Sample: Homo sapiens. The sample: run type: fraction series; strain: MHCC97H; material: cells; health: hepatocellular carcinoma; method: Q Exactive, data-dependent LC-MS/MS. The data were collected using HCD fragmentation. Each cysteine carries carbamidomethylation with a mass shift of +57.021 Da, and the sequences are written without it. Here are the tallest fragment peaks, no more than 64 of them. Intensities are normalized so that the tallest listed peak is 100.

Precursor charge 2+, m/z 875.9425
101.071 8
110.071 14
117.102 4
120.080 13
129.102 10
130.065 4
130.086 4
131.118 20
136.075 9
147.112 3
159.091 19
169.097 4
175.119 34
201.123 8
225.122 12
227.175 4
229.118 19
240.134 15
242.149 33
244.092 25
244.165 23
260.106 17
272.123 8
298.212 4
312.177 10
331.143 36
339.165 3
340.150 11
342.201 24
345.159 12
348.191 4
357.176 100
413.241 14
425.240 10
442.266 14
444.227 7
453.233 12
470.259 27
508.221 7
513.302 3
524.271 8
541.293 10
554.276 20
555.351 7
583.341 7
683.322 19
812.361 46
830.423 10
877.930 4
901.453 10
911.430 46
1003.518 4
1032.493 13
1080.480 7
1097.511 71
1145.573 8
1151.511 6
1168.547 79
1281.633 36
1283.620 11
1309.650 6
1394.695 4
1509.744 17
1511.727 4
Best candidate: LQDLLAWVEENQHR, probability 0.99
Mods: none
Monoisotopic mass: 1749.8798 Da
Precursor error: -5.4 ppm
Intensity explained: 71%
Precursor neutral mass: 1749.870 Da
Matched peaks: Imm-Q (101.071), Imm-H (110.071), Imm-W (159.091), y1 (175.119), internal DL-CO (201.123), b2-NH3 (225.122), internal LL (227.175), internal DL (229.118), b2 (242.149), internal QD (244.092), internal LLA (298.212), y2 (312.177), b3-H2O (339.165), b3-NH3 (340.150), internal DLL (342.201), b3 (357.176), internal DLLA (413.241), a4 (442.266), b4-NH3 (453.233), b4 (470.259), y4 (554.276), a5 (555.351), b5 (583.341), y5 (683.322), y6 (812.361), y7 (911.430), y8-NH3 (1080.480), y8 (1097.511), y9-NH3 (1151.511), y9 (1168.547), y10 (1281.633), y12 (1509.744)